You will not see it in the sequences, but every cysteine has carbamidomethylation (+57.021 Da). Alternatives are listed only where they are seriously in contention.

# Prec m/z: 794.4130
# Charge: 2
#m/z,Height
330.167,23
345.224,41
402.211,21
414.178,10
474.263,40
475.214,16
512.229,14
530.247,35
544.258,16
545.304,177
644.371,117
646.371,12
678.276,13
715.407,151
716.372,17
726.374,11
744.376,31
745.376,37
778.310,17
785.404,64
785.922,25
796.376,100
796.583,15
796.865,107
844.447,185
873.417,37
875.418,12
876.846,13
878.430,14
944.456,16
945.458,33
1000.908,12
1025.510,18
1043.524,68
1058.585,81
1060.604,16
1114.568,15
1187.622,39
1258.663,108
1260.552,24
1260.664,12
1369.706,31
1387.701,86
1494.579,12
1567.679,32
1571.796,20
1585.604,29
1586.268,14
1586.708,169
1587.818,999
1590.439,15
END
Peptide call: SLEAEK(hib)EAVAEAVR (confidence 90%)
PTMs: hydroxyisobutyrylation on K6
Formula: C67H114N18O26
Monoisotopic mass: 1586.8152 Da
Precursor error: -2.3 ppm
Matched intensity: 75%
Cleavages seen: 10 of 13
Source protein: Serine--tRNA ligase, mitochondrial (Sars2, Q9JJL8)
Position in protein: 105-118
Measured neutral mass: 1586.811 Da
Residues whose order the peaks leave open: S1-L2, A12-R14
Labelled peaks: 330.167 -> b3, 345.224 -> y3, 474.263 -> y4, 512.229 -> b5-H2O, 530.247 -> b5, 544.258 -> internal EAEK(hib), 545.304 -> y5, 644.371 -> y6, 715.407 -> y7, 726.374 -> b6-H2O, 744.376 -> b6, 785.404 -> prec-H2O++, 844.447 -> y8, 873.417 -> b7, 944.456 -> b8, 1025.510 -> b9-H2O, 1043.524 -> b9, 1058.585 -> y9, 1114.568 -> b10, 1187.622 -> y10, 1258.663 -> y11, 1369.706 -> y12-H2O, 1387.701 -> y12, 1587.818 -> prec

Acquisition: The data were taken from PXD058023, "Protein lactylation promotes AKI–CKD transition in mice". The sample derives from Mus musculus. Sample details: material: kidney. Protease used: trypsin. The instrument used was timsTOF Pro. Fragment peaks have been charge-reduced to 1+ wherever their charge could be determined.